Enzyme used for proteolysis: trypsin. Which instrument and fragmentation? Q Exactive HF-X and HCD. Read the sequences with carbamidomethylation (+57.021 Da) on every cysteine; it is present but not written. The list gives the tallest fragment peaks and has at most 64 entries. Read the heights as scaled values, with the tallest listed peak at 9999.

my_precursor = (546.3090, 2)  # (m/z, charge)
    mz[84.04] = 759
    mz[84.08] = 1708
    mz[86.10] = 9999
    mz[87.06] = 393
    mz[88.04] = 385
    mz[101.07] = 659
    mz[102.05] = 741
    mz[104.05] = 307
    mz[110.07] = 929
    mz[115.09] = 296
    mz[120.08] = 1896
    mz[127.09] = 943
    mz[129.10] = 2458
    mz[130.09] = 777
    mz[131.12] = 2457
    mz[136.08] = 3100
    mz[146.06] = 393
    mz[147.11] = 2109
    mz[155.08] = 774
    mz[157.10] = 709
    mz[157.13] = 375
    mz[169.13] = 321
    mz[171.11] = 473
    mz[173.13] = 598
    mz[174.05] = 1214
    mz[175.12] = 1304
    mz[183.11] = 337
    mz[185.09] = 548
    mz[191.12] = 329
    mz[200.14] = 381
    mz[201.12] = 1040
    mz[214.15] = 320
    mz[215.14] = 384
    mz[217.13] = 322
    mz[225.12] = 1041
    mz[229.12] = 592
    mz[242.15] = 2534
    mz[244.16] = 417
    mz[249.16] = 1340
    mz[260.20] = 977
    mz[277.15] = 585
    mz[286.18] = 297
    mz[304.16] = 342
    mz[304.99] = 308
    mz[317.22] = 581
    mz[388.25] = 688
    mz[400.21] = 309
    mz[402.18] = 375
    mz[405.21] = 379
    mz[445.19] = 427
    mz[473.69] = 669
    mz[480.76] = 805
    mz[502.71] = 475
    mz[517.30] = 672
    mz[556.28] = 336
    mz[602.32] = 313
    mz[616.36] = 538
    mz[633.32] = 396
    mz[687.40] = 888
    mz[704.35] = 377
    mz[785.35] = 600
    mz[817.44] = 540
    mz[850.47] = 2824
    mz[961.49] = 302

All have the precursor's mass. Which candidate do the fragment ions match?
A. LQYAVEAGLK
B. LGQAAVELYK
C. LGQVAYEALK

Candidate A. The b and y ions that match come to 11 for A, 2 for B and 3 for C.

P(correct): 0.99
Marked peaks: 147.11 = y1; 260.20 = y2; 317.22 = y3; 388.25 = y4; 517.30 = y5; 616.36 = y6; 687.40 = y7; 850.47 = y8; 242.15 = b2; 405.21 = b3; 704.35 = b6; 129.10 = y1-H2O; 130.09 = y1-NH3; 961.49 = y9-NH3; 480.76 = y9-H2O²⁺; 225.12 = b2-NH3; 214.15 = a2; 171.11 = internal AV; 201.12 = internal VE-CO; 229.12 = internal VE; 84.04 = imm E-H2O; 84.08 = imm K-NH3; 86.10 = imm L/I; 101.07 = imm Q; 102.05 = imm E; 136.08 = imm Y